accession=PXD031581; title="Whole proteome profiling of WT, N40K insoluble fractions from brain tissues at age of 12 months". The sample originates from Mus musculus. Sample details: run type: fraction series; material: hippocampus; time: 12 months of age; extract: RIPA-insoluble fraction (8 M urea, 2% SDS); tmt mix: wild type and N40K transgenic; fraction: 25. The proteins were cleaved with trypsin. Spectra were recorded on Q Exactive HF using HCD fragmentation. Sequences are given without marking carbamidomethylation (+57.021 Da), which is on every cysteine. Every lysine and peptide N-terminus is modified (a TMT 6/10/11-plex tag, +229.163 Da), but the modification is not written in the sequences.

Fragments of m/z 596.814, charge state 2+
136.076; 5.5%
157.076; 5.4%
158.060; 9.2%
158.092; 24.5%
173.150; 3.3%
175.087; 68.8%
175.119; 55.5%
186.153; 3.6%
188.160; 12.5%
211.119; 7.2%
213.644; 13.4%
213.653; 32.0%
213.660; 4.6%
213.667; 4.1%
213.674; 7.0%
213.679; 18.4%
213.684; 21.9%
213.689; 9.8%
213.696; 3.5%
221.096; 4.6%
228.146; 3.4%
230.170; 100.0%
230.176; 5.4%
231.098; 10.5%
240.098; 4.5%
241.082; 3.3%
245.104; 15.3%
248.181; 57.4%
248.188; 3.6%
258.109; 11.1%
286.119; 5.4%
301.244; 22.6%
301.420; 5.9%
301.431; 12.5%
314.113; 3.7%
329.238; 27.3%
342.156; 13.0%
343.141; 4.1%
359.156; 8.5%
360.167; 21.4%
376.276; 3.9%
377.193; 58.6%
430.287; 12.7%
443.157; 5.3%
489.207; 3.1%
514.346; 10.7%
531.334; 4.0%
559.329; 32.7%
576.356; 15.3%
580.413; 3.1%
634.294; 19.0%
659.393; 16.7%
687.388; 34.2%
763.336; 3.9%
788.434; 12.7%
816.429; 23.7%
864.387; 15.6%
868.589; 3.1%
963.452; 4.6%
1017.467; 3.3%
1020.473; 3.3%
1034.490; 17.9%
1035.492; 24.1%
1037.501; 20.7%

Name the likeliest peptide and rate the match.
VTEQEW(+15.99)R (0.90)

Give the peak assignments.
* 158.092 = y1-NH3
* 175.119 = y1
* 230.170 = tag ion
* 301.244 = a1
* 329.238 = b1
* 359.156 = int TEQ
* 360.167 = y2-NH3
* 377.193 = y2
* 430.287 = b2
* 489.207 = y3-NH3
* 531.334 = a3
* 559.329 = b3
* 634.294 = y4
* 659.393 = a4
* 687.388 = b4
* 763.336 = y5
* 788.434 = a5
* 816.429 = b5
* 864.387 = y6